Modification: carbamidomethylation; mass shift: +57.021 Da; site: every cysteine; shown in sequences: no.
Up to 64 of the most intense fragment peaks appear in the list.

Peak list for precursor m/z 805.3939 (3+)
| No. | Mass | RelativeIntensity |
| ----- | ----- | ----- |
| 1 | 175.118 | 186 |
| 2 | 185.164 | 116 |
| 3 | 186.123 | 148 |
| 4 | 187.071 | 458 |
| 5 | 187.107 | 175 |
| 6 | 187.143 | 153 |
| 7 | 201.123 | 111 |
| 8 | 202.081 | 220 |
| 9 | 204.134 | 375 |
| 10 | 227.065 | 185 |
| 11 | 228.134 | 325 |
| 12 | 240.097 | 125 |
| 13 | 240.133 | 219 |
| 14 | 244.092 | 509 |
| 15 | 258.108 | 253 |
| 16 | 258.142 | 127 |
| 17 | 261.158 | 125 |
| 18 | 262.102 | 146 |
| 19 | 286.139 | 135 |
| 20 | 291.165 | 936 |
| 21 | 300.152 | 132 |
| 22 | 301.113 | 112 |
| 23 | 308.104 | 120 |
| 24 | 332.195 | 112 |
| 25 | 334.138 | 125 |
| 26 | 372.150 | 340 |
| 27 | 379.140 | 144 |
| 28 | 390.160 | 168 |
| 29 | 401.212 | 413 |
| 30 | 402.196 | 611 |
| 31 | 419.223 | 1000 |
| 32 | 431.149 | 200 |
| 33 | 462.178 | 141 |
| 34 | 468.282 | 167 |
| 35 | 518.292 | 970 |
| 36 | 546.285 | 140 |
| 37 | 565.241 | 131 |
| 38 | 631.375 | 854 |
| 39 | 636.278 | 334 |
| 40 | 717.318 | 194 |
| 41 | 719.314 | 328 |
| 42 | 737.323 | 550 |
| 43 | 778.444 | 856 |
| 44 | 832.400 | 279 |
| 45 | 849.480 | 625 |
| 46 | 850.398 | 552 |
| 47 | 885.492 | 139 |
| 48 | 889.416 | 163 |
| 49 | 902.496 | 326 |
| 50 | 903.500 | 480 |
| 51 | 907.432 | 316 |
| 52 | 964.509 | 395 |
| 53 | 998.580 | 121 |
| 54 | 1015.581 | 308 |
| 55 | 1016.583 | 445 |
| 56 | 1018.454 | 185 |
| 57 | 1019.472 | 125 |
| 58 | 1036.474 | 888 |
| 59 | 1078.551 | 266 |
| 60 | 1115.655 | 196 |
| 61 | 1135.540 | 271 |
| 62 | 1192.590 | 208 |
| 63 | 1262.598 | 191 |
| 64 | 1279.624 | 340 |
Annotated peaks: 186.12 -> y2-H2O, 187.07 -> internal-GE, 187.11 -> y2-NH3, 202.08 -> internal-SN, 204.13 -> y2, 228.13 -> internal-VQ, 240.13 -> b2-H2O, 258.14 -> b2, 261.16 -> internal-FL, 286.14 -> internal-GEV, 291.17 -> y3, 300.15 -> internal-IGE, 301.11 -> internal-NDA, 308.10 -> internal-CF, 332.20 -> internal-AFL, 334.14 -> internal-DAF, 379.14 -> internal-CFA, 401.21 -> y4-H2O, 402.20 -> y4-NH3, 419.22 -> y4, 431.15 -> internal-SNND, 518.29 -> y5, 565.24 -> b4, 631.38 -> y6, 636.28 -> b5, 717.32 -> b13-NH3 2+, 719.31 -> b6-H2O, 737.32 -> b6, 778.44 -> y7, 832.40 -> b7-H2O, 849.48 -> y8, 889.42 -> b8-H2O, 907.43 -> b8, 964.51 -> y9, 1018.45 -> b9-H2O, 1036.47 -> b9, 1078.55 -> y10, 1135.54 -> b10, 1192.59 -> y11, 1262.60 -> y12-NH3, 1279.62 -> y12
Matches:
- KECFATIGEVSNNDAFLVQSGK	firm, 99%
PTMs: only the fixed ones | Molecular formula: C104H164N28O36S | Monoisotopic mass: 2413.1584 Da | Explained intensity: 73% | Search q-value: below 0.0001 | Source protein: Large ribosomal subunit protein uL2c (rpl2, A0T0I1) | Neutral mass: 2413.160 Da

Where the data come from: Sample organism: Phaeodactylum tricornutum. The sample: material: cells. The protein sample was treated with trypsin for digestion. Data were collected on Q Exactive Plus.